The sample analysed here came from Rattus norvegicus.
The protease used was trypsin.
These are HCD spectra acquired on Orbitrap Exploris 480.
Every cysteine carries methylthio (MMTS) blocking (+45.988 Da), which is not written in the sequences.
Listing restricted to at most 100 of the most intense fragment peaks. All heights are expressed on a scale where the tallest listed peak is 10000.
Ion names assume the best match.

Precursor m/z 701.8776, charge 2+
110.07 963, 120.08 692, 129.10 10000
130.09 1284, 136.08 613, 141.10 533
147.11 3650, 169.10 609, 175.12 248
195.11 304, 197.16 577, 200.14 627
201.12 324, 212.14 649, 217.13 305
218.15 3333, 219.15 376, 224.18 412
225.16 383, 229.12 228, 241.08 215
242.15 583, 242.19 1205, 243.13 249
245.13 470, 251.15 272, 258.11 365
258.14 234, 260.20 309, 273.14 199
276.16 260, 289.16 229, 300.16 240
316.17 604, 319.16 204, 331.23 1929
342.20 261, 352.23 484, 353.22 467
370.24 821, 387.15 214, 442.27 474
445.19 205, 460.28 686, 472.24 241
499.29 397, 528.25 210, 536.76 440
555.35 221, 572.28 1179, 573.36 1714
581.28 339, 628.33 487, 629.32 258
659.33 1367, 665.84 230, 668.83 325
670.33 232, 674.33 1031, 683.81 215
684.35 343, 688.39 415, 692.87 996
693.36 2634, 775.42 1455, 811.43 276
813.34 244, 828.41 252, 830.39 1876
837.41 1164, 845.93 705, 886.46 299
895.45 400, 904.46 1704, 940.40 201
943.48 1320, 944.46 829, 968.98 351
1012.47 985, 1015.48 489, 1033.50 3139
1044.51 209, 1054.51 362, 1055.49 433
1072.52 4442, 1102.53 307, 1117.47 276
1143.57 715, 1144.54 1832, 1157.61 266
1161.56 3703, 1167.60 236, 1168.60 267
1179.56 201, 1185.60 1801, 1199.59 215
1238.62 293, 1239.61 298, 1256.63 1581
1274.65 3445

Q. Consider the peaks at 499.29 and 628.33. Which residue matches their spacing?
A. The observed gap, 129.04, agrees with the residue mass of glutamate (E), 129.04.

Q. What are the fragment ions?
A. 147.11 y1; 218.15 y2; 331.23 y3; 460.28 y4; 573.36 y5; 688.39 y6; 775.42 y7; 904.46 y8; 1033.50 y9; 1161.56 y10; 581.28 y10²⁺; 1274.65 y11; 242.19 b2; 370.24 b3; 499.29 b4; 628.33 b5; 830.39 b7; 943.48 b8; 472.24 b8²⁺; 1072.52 b9; 536.76 b9²⁺; 1185.60 b10; 1256.63 b11; 129.10 y1-H2O; 130.09 y1-NH3; 200.14 y2-H2O; 201.12 y2-NH3; 555.35 y5-H2O; 1144.54 y10-NH3; 572.28 y10-H2O²⁺; 224.18 b2-H2O; 225.16 b2-NH3; 352.23 b3-H2O; 353.22 b3-NH3; 1054.51 b9-H2O; 1055.49 b9-NH3; 528.25 b9-NH3²⁺; 1238.62 b11-H2O; 1239.61 b11-NH3; 1157.61 a10; 692.87 precursor-H2O²⁺; 693.36 precursor-NH3²⁺; 229.12 int. DL; 242.15 int. LQ; 243.13 int. LE; 258.11 int. QE; 445.19 int. ESDL

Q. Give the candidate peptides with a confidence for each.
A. {"KLQEESDLELAK": "99%"}

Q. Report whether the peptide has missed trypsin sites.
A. 1 missed, following K1.

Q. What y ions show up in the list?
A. y1, y2, y3, y4, y5, y6, y7, y8, y9, y10 and y11.

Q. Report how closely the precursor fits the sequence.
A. Theory gives m/z 701.8748; the error is then +3.9 ppm.